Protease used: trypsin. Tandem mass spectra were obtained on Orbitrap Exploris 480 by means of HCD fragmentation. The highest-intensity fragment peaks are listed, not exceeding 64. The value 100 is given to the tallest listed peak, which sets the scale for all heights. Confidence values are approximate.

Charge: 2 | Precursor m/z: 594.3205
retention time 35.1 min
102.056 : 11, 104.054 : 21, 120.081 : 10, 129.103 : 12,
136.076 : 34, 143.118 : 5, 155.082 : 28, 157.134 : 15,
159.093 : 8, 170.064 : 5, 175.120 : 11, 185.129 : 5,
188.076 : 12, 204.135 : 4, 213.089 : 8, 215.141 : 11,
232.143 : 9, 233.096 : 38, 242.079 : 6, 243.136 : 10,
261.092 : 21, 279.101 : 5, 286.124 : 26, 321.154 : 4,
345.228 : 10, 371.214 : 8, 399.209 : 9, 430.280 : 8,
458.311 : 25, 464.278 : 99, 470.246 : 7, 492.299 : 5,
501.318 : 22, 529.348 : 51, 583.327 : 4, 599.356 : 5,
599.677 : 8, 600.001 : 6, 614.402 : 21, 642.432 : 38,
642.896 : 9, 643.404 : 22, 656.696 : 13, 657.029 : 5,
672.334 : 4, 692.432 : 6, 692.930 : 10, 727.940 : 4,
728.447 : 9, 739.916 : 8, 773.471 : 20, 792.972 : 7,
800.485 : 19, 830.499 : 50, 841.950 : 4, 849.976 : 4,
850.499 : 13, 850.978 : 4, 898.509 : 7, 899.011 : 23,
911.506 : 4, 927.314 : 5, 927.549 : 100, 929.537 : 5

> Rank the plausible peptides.
* MEPGMLALLGR - 0.99

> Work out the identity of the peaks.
{"E immonium": 102.056, "M immonium": 104.054, "internal-PG": 155.082, "internal-LA-28": 157.134, "y1": 175.120, "internal-LA": 185.129, "y2": 232.143, "a2": 233.096, "b2": 261.092, "internal-PGM": 286.124, "y3": 345.228, "internal-PGML": 399.209, "y4": 458.311, "y9^2": 464.278, "internal-PGMLA": 470.246, "y5": 529.348, "internal-PGMLAL": 583.327, "y6": 642.432, "y7": 773.471, "y8": 830.499, "y9": 927.549}
Likely also present: DGSEWLAAALR, charge 2, m/z 594.81; its peaks: y4 430.280, y5 501.318, y6 614.402, y7 800.485